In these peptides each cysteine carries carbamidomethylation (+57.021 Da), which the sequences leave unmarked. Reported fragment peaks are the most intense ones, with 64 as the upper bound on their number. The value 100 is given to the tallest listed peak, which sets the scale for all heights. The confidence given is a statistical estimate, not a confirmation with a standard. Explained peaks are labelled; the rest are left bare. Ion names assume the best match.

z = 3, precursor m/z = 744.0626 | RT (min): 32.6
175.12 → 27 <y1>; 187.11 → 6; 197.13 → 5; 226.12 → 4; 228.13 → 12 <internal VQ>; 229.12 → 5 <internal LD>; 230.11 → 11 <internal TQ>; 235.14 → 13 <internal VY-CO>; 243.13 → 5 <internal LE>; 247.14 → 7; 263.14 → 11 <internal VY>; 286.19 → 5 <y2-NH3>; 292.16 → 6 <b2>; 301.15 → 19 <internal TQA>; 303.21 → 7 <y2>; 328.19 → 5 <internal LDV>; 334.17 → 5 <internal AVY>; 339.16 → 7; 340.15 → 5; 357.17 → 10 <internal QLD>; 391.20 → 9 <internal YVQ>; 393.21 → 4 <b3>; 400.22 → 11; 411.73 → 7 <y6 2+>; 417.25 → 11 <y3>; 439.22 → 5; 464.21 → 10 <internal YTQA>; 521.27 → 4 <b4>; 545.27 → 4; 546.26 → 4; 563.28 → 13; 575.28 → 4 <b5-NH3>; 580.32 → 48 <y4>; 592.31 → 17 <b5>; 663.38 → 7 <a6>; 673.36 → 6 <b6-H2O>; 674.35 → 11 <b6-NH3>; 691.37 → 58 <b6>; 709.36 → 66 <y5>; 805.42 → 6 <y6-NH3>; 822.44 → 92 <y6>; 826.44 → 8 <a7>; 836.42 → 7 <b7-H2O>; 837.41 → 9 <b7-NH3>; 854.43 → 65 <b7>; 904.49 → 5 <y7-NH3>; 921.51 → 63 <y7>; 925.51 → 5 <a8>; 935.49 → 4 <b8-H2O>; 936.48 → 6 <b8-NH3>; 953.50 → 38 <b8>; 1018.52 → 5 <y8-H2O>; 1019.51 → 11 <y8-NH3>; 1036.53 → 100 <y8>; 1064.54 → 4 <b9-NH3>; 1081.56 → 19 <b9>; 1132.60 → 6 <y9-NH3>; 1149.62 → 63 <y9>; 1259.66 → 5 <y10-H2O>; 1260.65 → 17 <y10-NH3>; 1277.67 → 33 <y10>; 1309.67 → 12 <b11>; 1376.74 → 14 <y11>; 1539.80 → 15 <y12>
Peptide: KYTQAVYVQLDVLEYNKR
Probability correct: 99%
Could also be: none found
PTMs: none
Formula: C102H160N26O30
Theoretical neutral mass: 2229.1794 Da
Precursor mass error: -6.0 ppm
Matched intensity: 93%
Backbone bonds with an ion: 16 of 17
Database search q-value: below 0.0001
Protein match: Saccharopine dehydrogenase [NAD(+), L-lysine-forming] (Fjoh_4787, A5FAH7)
Taxon: Flavobacterium johnsoniae
Order not shown by the fragments: K1-Y2

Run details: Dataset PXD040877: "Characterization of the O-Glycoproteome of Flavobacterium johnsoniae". Organism(s): Flavobacterium johnsoniae UW101. Sample details: strain: UW101; material: soluble fraction; extract: SDS-PAGE gel bands, trypsin digest. Protein digestion was performed with trypsin. Data were collected on Orbitrap Fusion Lumos.